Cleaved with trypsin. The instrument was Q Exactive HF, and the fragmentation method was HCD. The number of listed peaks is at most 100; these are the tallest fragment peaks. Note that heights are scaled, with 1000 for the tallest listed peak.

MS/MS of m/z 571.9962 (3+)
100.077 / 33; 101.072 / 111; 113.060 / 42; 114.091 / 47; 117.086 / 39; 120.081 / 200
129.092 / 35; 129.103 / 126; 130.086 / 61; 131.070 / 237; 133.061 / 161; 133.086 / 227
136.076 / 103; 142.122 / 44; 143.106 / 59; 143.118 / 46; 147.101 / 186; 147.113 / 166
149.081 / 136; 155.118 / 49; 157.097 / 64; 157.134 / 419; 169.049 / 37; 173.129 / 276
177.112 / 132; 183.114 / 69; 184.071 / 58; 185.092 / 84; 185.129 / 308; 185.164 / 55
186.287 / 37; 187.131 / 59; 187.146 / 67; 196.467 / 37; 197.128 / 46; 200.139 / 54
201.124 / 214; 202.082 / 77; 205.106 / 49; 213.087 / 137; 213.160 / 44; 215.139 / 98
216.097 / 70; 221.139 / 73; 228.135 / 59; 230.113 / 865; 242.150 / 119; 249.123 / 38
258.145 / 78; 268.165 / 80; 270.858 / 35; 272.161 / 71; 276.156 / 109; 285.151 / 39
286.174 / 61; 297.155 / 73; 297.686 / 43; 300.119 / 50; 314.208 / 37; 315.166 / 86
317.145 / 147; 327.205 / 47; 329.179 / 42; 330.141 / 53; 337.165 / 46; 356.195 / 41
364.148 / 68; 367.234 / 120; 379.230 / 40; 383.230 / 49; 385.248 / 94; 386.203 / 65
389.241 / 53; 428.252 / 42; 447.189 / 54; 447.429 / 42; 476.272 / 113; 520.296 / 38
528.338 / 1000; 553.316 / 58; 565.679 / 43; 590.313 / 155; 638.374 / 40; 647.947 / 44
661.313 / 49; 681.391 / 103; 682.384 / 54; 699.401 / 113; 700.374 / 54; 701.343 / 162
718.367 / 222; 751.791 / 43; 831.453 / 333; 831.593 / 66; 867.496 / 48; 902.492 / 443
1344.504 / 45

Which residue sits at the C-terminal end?
Lysine, i.e. K.

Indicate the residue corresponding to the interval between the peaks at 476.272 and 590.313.
The residue matching the gap of 114.041 is asparagine (N), residue mass 114.043.

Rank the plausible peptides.
* LATVINSLALQNSIEK [99%]

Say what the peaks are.
imm Q at 101.072 | y1-H2O at 129.103 | y1-NH3 at 130.086 | y1 at 147.113 | a2 at 157.134 | b2 at 185.129 | y2-H2O at 258.145 | b3-H2O at 268.165 | internal ATV at 272.161 | y2 at 276.156 | b3 at 286.174 | internal INS-H2O at 297.155 | internal TVI at 314.208 | internal INS at 315.166 | internal VIN at 327.205 | internal QNS at 330.141 | internal LQN at 356.195 | b4-H2O at 367.234 | b4 at 385.248 | internal NSLA at 386.203 | y3 at 389.241 | internal TVIN at 428.252 | y4 at 476.272 | y5 at 590.313 | b7-H2O at 681.391 | b7-NH3 at 682.384 | b7 at 699.401 | y6-H2O at 700.374 | y6-NH3 at 701.343 | y6 at 718.367 | y7 at 831.453 | y8 at 902.492